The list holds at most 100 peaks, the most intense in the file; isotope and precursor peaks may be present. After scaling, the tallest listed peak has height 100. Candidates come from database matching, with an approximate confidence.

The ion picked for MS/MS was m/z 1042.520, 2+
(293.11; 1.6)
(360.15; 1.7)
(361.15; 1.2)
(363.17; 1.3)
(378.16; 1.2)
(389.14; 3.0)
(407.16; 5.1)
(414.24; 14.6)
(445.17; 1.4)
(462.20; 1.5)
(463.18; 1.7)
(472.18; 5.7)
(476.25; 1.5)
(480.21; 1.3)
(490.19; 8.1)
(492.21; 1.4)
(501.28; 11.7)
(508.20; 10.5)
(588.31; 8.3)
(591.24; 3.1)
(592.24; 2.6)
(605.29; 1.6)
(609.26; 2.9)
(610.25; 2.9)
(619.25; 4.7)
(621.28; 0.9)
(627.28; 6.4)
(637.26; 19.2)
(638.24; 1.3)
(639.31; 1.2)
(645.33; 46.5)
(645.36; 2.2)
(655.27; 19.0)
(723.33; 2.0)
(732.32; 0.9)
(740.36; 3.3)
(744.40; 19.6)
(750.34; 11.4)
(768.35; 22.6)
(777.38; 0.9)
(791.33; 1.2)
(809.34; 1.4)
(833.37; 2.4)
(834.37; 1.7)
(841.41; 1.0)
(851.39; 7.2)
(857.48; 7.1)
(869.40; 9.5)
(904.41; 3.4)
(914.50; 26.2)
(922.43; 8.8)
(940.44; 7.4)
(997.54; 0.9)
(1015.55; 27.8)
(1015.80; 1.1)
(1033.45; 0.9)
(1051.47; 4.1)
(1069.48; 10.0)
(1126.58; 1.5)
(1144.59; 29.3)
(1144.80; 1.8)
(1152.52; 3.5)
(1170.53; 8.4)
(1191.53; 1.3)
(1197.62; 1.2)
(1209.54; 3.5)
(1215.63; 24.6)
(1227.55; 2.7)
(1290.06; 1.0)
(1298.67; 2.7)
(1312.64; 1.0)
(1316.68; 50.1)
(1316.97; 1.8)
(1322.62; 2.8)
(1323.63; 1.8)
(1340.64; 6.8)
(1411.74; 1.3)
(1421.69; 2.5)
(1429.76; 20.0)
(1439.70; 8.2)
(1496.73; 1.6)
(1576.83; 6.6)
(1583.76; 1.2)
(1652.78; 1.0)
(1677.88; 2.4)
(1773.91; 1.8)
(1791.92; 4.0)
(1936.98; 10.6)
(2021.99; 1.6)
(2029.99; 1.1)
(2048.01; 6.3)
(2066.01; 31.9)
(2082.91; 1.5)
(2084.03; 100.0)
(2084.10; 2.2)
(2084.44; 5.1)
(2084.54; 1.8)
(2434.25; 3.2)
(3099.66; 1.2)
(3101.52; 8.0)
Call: EYNTFITAETGLVGSSPAAR [0.99]
Modifications: none
Formula: C91H142N24O32
Intensity explained: 82%
Bonds covered: 15 of 19
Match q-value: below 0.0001
Protein: Vitellogenin (LOC115192166, A0A674F724)
Protein positions: 1271-1290
Measured neutral mass: 2083.025 Da
Residues the ladder does not order: E1-Y2, P17-R20
Labelled peaks:
* 2084.03 = precursor
* 1316.68 = y14
* 645.33 = y7
* 1144.59 = y12
* 1015.55 = y11
* 914.50 = y10
* 1215.63 = y13
* 768.35 = b6
* 1429.76 = y15
* 744.40 = y8
* 637.26 = b5-H2O
* 655.27 = b5
* 414.24 = y4
* 501.28 = y5
* 1936.98 = y19-H2O
* 508.20 = b4
* 1069.48 = b9
* 869.40 = b7
* 922.43 = b8-H2O
* 1170.53 = b10
* 588.31 = y6
* 1439.70 = b13
* 490.19 = b4-H2O
* 940.44 = b8
* 851.39 = b7-H2O
* 857.48 = y9
* 1340.64 = b12
* 1576.83 = y16
* 627.28 = a5
* 407.16 = b3
* 1051.47 = b9-H2O
* 1791.92 = y18
* 1209.54 = b11-H2O
* 1152.52 = b10-H2O
* 740.36 = a6
* 389.14 = b3-H2O
* 1322.62 = b12-H2O
* 1227.55 = b11
* 1298.67 = y14-H2O
* 1421.69 = b13-H2O
* 1677.88 = y17
* 1773.91 = y18-H2O
* 1323.63 = b12-H2O M+1
* 1496.73 = b14
* 293.11 = b2
* 476.25 = internal NTFI
* 1126.58 = y12-H2O
* 638.24 = b5-NH3
* 480.21 = a4
* 1411.74 = y15-H2O
* 363.17 = internal NTF
* 1197.62 = y13-H2O
* 1583.76 = b15
* 1312.64 = a12
* 1652.78 = b16-H2O
* 841.41 = a7
* 997.54 = y11-H2O

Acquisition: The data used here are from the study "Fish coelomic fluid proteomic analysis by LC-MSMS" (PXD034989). The digest was prepared with trypsin. Tandem mass spectra were obtained on timsTOF Pro.